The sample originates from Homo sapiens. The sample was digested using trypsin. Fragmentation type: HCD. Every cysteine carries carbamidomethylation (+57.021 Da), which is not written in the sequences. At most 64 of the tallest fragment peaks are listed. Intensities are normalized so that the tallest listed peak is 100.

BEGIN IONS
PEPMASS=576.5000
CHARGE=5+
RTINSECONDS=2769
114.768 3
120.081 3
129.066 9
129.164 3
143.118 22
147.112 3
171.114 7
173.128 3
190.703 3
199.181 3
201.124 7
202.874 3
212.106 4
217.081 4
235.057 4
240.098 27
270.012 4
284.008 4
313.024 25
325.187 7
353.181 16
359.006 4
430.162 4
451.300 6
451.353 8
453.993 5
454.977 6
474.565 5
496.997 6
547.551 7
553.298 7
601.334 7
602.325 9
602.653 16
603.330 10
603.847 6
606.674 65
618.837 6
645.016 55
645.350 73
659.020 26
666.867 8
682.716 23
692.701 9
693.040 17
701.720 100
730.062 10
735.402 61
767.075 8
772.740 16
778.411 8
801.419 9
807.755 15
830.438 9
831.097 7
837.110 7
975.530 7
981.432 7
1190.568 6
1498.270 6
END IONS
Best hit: EQLSSETGLDMRVVQVWFQNRRAK selected as M+1 (confidence 50%); else EQLSSETGLDMRVVQVWFQN(deam)RRAK (confidence 20%); else EQLSSETGLDMRVVQVWFQ(deam)NRRAK (confidence 10%)
What each peak is for the first candidate: y1+ = 147.112, y8++ = 553.298, y10++ = 666.867, y14+++ = 606.674, y15+++ = 645.016, y16+++ = 682.716, y17+++ = 701.720, y18+++ = 735.402, y19+++ = 778.411, y2-NH3+ = 201.124, b2-H2O+ = 240.098, b3-H2O+ = 353.181, GL-CO internal = 143.118, GL internal = 171.114, SE internal = 217.081, immonium F = 120.081, y15+++ isotope = 645.350